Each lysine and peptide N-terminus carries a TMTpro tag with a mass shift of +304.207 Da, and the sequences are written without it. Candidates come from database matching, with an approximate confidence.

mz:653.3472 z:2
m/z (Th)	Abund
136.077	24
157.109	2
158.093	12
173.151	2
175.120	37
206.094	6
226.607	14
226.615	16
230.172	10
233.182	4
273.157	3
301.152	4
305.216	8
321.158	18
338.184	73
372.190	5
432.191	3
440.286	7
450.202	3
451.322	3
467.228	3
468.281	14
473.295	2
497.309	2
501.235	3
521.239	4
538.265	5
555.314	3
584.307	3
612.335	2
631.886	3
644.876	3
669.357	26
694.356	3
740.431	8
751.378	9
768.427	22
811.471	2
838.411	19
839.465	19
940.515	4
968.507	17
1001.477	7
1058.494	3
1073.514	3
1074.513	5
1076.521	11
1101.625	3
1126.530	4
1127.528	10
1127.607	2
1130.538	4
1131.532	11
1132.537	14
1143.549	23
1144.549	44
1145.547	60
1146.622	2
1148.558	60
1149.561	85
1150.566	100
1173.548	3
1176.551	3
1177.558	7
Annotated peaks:
imm. Y	136.077
y1-H2O	157.109
y1-NH3	158.093
y1	175.120
internal SGGV	301.152
tag ion	305.216
y2-NH3	321.158
y2	338.184
a1	440.286
y3-NH3	450.202
y3	467.228
b1	468.281
y4-NH3	521.239
y4	538.265
b2	555.314
b3	612.335
b4	669.357
y6	694.356
a5	740.431
y7	751.378
b5	768.427
a6	811.471
y8	838.411
b6	839.465
a7	940.515
b7	968.507
Sequence: YSGGVAEYR
Chance of being right: 0.99
Alternatives: none found
Monoisotopic mass: 1304.6686 Da
Precursor error: +8.6 ppm
Bond coverage: 8 of 8
From protein: GMP reductase 2 (Gmpr2, Q99L27)
Position in protein: 278-286
Organism: Mus musculus
Order taken from the database: none

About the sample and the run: Sample: Mus musculus. Neocortex tissue fractions run on short gels, in-gel trypsin digestion, TMT 18-plex labelling, pooling, basic pH reverse phase fractionation, nano C18 LC-MS/MS (90 min gradient) in data-dependent HCD mode on an Orbitrap. Sample details: run type: fraction series; material: neocortex; fraction: basic pH fraction 54. Proteins were subjected to digestion with trypsin. The measurements used Orbitrap Exploris 480 as the mass spectrometer and HCD for fragmentation.